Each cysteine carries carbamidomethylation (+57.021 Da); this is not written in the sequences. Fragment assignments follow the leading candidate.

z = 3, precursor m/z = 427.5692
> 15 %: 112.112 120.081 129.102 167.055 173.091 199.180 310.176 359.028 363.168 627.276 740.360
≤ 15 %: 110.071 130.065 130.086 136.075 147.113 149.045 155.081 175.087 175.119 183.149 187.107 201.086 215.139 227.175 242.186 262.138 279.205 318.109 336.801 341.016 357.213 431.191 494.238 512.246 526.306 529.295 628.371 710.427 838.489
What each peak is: 175.119: y1, 526.306: y4, 710.427: y6, 838.489: y7, 201.086: b2, 173.091: a2, 110.071: H immonium
Candidate peptides:
1. AELEQALHTLR	0.90
Modifications: none
Monoisotopic mass: 1279.6884 Da
Error: -2.1 ppm
Explained intensity: 11%
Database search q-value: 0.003

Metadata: Proteins were digested with trypsin. The instrument in this experiment was Q Exactive; ions were fragmented by HCD.